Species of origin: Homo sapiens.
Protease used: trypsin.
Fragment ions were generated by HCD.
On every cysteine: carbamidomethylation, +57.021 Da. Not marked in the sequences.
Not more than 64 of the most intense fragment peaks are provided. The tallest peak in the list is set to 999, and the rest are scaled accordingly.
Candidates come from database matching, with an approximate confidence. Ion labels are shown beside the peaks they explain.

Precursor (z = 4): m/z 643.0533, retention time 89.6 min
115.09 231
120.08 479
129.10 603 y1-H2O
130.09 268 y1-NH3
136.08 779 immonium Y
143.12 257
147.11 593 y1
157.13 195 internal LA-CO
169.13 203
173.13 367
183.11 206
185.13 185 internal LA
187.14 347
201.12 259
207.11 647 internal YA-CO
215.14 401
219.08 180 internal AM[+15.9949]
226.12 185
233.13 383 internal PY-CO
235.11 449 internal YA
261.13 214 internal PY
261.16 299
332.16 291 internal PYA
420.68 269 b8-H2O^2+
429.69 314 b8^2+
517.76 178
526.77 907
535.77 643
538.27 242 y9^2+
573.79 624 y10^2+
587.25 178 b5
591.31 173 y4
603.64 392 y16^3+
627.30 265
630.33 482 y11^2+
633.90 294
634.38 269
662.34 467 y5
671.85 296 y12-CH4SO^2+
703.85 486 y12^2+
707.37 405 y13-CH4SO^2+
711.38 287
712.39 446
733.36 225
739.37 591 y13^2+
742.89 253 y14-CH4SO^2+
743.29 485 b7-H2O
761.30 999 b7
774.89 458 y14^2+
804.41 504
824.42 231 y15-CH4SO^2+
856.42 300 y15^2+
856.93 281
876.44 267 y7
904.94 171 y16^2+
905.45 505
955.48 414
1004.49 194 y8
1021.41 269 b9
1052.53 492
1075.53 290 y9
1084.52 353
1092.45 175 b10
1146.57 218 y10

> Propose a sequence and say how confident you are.
  ADRDESSPYAAM[+15.9949]LAAQDVAQRCK - firm, 99%

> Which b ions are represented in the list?
b5, b7, b8, b9 and b10.

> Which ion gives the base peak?
m/z 761.30 = b7; the first 7 residues (ADRDESS), charge 1+.

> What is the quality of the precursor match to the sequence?
m/z calculated: 643.0497. Resulting error: +5.6 ppm.